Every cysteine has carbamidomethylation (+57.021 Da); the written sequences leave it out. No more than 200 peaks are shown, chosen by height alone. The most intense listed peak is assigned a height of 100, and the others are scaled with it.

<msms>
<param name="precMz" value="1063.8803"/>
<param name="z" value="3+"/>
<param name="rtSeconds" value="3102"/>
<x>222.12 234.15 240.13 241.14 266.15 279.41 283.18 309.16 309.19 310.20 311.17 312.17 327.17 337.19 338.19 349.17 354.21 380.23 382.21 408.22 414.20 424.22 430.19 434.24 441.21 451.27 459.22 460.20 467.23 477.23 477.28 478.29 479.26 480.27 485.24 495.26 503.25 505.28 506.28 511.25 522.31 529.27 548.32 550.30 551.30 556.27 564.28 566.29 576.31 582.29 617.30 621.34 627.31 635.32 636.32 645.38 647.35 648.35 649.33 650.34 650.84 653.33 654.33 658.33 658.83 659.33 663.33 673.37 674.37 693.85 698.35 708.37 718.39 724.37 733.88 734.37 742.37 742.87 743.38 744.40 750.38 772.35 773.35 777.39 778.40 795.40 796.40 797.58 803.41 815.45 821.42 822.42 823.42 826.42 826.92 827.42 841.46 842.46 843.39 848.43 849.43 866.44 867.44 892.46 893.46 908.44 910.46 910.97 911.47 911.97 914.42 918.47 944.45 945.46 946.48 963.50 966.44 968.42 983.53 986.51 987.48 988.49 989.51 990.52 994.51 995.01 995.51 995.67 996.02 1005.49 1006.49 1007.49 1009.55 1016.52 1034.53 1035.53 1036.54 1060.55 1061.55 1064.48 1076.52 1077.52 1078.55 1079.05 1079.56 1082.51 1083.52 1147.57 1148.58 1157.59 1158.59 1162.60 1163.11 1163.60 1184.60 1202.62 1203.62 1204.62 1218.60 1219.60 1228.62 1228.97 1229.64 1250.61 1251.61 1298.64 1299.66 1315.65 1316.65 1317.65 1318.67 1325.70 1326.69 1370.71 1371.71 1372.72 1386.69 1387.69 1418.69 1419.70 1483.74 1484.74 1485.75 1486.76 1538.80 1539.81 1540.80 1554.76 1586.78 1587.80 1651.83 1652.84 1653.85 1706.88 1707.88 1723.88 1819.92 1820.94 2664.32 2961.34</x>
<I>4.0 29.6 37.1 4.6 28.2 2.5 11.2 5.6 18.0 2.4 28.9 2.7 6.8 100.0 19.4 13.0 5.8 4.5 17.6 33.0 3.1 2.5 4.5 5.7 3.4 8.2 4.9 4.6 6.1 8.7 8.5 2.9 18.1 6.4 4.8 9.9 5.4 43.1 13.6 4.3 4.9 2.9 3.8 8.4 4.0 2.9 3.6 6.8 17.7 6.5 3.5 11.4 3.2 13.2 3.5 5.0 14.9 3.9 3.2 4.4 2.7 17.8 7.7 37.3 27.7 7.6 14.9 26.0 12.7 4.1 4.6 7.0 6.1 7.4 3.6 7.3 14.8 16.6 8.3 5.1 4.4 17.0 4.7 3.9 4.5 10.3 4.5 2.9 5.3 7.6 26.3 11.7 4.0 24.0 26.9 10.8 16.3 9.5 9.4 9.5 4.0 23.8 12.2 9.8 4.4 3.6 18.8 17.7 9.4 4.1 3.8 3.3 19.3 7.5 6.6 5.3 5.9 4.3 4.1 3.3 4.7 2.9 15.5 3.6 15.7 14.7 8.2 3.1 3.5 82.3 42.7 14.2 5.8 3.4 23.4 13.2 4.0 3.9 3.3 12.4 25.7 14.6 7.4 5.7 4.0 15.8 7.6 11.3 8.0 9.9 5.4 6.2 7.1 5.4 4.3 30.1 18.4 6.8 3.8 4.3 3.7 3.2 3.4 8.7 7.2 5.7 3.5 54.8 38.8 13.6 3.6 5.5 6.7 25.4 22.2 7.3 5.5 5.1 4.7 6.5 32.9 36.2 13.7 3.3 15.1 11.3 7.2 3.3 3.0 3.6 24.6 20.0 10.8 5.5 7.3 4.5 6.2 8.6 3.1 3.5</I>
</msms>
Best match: AAAPAPAASSAPAPAPAPAPAPAPAAAPSSASVQDSK
Assignment confidence: 99%
Next best: -
Modifications: none | Chemical formula: C139H221N39O47 | Monoisotopic mass: 3188.6102 Da | Precursor error: +2.8 ppm | Bond coverage: 27 of 36 | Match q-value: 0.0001 | Order not shown by the fragments: A1-P4, P14-A15, P18-A19, P20-A21, S32-V33, S36-K37
Peak annotations: 234.15 [y2+]; 349.17 [y3+]; 477.23 [y4+]; 663.33 [y6+]; 734.37 [y7+]; 908.44 [y9+]; 1005.49 [y10+]; 503.25 [y10++]; 1076.52 [y11+]; 1147.57 [y12+]; 1218.60 [y13+]; 1315.65 [y14+]; 658.33 [y14++]; 1386.69 [y15+]; 693.85 [y15++]; 1483.74 [y16+]; 742.37 [y16++]; 1651.83 [y18+]; 826.42 [y18++]; 1819.92 [y20+]; 910.46 [y20++]; 994.51 [y22++]; 1078.55 [y24++]; 1162.60 [y26++]; 311.17 [b4+]; 382.21 [b5+]; 479.26 [b6+]; 550.30 [b7+]; 621.34 [b8+]; 708.37 [b9+]; 795.40 [b10+]; 866.44 [b11+]; 963.50 [b12+]; 1034.53 [b13+]; 1202.62 [b15+]; 1299.66 [b16+]; 1370.71 [b17+]; 1538.80 [b19+]; 1706.88 [b21+]; 459.22 [y4-H2O+]; 460.20 [y4-NH3+]; 987.48 [y10-H2O+]; 649.33 [y14-H2O++]; 777.39 [b10-H2O+]; 848.43 [b11-H2O+]; 1016.52 [b13-H2O+]; 1184.60 [b15-H2O+]; 283.18 [a4+]; 354.21 [a5+]; 451.27 [a6+]; 522.31 [a7+]; 240.13 [int. AAP]; 266.15 [int. PAP]; 327.17 [int. PAAS]; 337.19 [int. APAP]; 408.22 [int. PAPAA]; 414.20 [int. PAASS]; 430.19 [int. SVQD]; 434.24 [int. PAPAP]; 485.24 [int. PAASSA]; 495.26 [int. PAPAAS]; 505.28 [int. PAPAPA]; 241.14 [int. AAP iso1]; 312.17 [b4+ iso1]; 338.19 [int. APAP iso1]; 480.27 [b6+ iso1]; 506.28 [int. PAPAPA iso1]; 551.30 [b7+ iso1]; 658.83 [y14++ iso1]; 659.33 [y14++ iso2]; 742.87 [y16++ iso1]; 743.38 [y16++ iso2]; 796.40 [b10+ iso1]; 826.92 [y18++ iso1]; 827.42 [y18++ iso2]; 849.43 [b11-H2O+ iso1]; 867.44 [b11+ iso1]; 910.97 [y20++ iso1]; 911.47 [y20++ iso2]; 911.97 [y20++ iso3]; 988.49 [y10-H2O+ iso1]; 995.01 [y22++ iso1]; 995.51 [y22++ iso2]; 1006.49 [y10+ iso1]; 1007.49 [y10+ iso2]; 1035.53 [b13+ iso1]; 1036.54 [b13+ iso2]; 1077.52 [y11+ iso1]; 1079.05 [y24++ iso1]; 1079.56 [y24++ iso2]; 1148.58 [y12+ iso1]; 1163.11 [y26++ iso1]; 1163.60 [y26++ iso2]; 1203.62 [b15+ iso1]; 1204.62 [b15+ iso2]; 1219.60 [y13+ iso1]; 1316.65 [y14+ iso1]; 1317.65 [y14+ iso2]; 1371.71 [b17+ iso1]; 1372.72 [b17+ iso2]; 1387.69 [y15+ iso1]; 1484.74 [y16+ iso1]; 1485.75 [y16+ iso2]; 1486.76 [y16+ iso3]; 1539.81 [b19+ iso1]; 1540.80 [b19+ iso2]; 1652.84 [y18+ iso1]; 1653.85 [y18+ iso2]; 1707.88 [b21+ iso1]; 1820.94 [y20+ iso1]

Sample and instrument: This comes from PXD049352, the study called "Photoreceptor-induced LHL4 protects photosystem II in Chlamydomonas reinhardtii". The analysed material came from Chlamydomonas reinhardtii. Proteins were subjected to digestion with trypsin. Measurements were performed with Orbitrap Exploris 480 as the instrument.